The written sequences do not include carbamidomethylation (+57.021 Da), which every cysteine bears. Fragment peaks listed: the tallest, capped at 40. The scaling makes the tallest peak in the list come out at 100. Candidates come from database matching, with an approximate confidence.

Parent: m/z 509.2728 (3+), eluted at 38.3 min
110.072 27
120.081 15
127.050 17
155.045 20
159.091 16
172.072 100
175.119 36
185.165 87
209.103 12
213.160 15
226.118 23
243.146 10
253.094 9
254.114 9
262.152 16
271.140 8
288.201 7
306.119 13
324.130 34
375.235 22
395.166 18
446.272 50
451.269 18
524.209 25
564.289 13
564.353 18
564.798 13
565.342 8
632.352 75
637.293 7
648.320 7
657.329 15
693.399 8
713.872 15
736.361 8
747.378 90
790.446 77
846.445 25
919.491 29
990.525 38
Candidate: VIADHAEPELYLR - 99%
Mods: none; Molecular formula: C69H108N18O21; Monoisotopic mass: 1524.7936 Da; Mass error: +1.9 ppm; Cleavages seen: 11 of 12; Source protein: Thioredoxin domain-containing protein (FRAAL5494, Q0REI3); Taxon: Frankia alni
Interpreted peaks: 185.165 = a(2), 790.446 = y(6), 990.525 = y(8), 175.119 = y(1), 324.130 = int(ADH), 919.491 = y(7), 110.072 = imm H, 451.269 = y(3), 395.166 = int(ADHA), 564.353 = y(4), 213.160 = b(2), 657.329 = y(11)(2+), 713.872 = y(12)(2+), 564.289 = y(9)(2+), 693.399 = y(5), 736.361 = b(7), 648.320 = y(11)-H2O(2+), 288.201 = y(2)

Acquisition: The biological source of the sample is Frankia alni ACN14a. Digest: trypsin. Acquisition instrument: Q Exactive.